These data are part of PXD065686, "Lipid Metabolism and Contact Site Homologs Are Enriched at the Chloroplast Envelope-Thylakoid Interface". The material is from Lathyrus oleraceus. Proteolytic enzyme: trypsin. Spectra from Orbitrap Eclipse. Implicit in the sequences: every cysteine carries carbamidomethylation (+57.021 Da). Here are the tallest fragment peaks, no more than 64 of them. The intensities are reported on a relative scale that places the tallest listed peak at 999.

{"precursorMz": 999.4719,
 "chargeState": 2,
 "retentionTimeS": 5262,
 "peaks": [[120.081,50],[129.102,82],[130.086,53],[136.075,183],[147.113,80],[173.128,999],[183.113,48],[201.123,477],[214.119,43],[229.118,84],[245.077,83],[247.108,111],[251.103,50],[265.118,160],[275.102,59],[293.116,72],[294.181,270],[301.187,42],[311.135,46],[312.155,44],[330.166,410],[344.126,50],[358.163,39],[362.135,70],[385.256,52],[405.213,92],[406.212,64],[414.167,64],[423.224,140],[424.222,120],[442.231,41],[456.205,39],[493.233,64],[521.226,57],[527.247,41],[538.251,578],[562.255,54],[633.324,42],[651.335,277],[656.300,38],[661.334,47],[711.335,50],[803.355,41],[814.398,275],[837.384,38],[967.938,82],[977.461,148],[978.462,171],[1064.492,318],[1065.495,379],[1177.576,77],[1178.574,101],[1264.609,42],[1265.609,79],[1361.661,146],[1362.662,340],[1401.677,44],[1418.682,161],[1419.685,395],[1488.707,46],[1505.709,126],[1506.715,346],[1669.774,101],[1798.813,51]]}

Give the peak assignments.
imm(F) = 120.081; y1-H2O = 129.102; y1-NH3 = 130.086; imm(Y) = 136.075; y1 = 147.113; a2 = 173.128; b2-H2O = 183.113; b2 = 201.123; int VE = 229.118; int N[Deamidated]E = 245.077; int YS = 251.103; y2 = 294.181; b3-H2O = 312.155; b3 = 330.166; int IN[Deamidated]E = 358.163; y3-H2O = 405.213; int SYY = 414.167; y3 = 423.224; b4 = 493.233; y4-NH3 = 521.226; int LSYY = 527.247; y4 = 538.251; b5-H2O = 562.255; y5-H2O = 633.324; y5 = 651.335; int PSLSYY = 711.335; b8-H2O = 803.355; y6 = 814.398; y7 = 977.461; y7 M+1 = 978.462; y8 = 1064.492; y8 M+1 = 1065.495; y9 = 1177.576; y9 M+1 = 1178.574; y10 = 1264.609; y11 = 1361.661; y12 = 1418.682; y13 = 1505.709

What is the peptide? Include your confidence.
TVEYSGPSLSYYIN[Deamidated]EFK (99%)

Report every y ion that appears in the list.
y1, y2, y3, y4, y5, y6, y7, y8, y9, y10, y11, y12 and y13.

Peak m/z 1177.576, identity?
The ion y9 gives the peak at m/z 1177.576; it corresponds to the last 9 residues (LSYYINEFK), charge 1+.

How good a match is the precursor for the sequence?
The error is -0.7 ppm, given a calculated m/z of 999.4726.